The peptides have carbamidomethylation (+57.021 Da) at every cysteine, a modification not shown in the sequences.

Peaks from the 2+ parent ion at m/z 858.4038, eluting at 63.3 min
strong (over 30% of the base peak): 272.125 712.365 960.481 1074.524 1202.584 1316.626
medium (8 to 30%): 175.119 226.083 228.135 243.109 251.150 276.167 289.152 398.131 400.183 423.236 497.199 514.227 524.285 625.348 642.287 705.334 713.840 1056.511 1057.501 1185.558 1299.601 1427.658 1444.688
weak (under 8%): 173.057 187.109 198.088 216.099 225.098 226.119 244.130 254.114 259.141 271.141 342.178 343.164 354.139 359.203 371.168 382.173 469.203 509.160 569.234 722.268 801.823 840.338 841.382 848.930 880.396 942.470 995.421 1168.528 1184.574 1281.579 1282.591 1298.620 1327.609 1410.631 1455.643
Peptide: GDVQNQNTFSTTFTR, 99%
PTMs: none; Formula: C72H110N22O27; Precursor mass error: +1.1 ppm; Bonds covered: 11 of 14; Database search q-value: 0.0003; Protein match: MD-2-related lipid-recognition protein 2 (ML-2, A0A6G7K3Y0); Protein's organism: Bombyx mori; Order not fixed by the main ion series: G1-D2, T8-F9, S10-T11
Peaks accounted for: 175.119 y1, 276.167 y2, 423.236 y3, 524.285 y4, 712.365 y6, 960.481 y8, 1074.524 y9, 1202.584 y10, 1316.626 y11, 1444.688 y12, 173.057 b2, 272.125 b3, 400.183 b4, 514.227 b5, 642.287 b6, 259.141 y2-NH3, 942.470 y8-H2O, 1056.511 y9-H2O, 1057.501 y9-NH3, 1184.574 y10-H2O, 1185.558 y10-NH3, 1298.620 y11-H2O, 1299.601 y11-NH3, 1427.658 y12-NH3, 713.840 y12-H2O^2, 254.114 b3-H2O, 382.173 b4-H2O, 497.199 b5-NH3, 244.130 a3, 198.088 int. NT-H2O, 216.099 int. NT, 228.135 int. VQ, 243.109 int. QN, 342.178 int. VQN, 343.164 int. DVQ, 371.168 int. QNQ

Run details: Organism of origin: Bombyx mori. Recorded for this sample: material: whole animal; time: pupa, day 3 post-pupation; stage: pupa. The peptides result from digestion with trypsin. Precursors were fragmented using HCD; instrument: Orbitrap Exploris 480.